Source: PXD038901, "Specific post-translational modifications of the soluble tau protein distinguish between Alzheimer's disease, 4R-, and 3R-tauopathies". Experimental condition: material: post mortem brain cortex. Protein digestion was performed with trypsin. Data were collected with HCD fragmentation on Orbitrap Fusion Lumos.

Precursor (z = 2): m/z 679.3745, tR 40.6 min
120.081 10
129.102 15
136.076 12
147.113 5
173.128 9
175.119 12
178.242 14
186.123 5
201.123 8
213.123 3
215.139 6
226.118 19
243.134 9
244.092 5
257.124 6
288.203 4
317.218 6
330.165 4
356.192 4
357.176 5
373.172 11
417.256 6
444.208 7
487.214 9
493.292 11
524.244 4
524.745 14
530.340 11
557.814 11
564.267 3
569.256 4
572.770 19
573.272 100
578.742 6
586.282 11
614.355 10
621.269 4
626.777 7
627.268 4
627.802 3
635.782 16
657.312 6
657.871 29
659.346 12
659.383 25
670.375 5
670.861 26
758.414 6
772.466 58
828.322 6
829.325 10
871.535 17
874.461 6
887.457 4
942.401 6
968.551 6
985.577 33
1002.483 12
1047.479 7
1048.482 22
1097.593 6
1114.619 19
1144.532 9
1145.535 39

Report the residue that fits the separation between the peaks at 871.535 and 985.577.
The spacing of 114.042 matches asparagine (N), whose residue mass is 114.043.

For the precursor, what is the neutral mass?
Computed: 1356.734 Da. Method: (m/z − 1.00728) × 2.

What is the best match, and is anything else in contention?
[Carbamyl]-SLENVLEINKR
Assignment confidence: high
Could also be: -

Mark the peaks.
175.119	y1
226.118	b2-H2O
357.176	int(LEN)
373.172	b3
417.256	y3
487.214	b4
493.292	y8++
530.340	y4
557.814	y9++
569.256	b5-NH3
586.282	b5
614.355	y10++
659.383	y5
670.375	p-H2O++
670.861	p-NH3++
772.466	y6
871.535	y7
968.551	y8-NH3
985.577	y8
1097.593	y9-NH3
1114.619	y9

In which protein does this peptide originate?
Disks large homolog 4 (DLG4, P78352), residues 654 to 664.

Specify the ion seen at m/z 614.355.
The peak at m/z 614.355 belongs to y10++, i.e. the last 10 residues (LENVLEINKR), charge 2+.

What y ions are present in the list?
y1, y3, y4, y5, y6, y7, y8, y9 and y10.

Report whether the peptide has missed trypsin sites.
1; cleavage was missed after K10.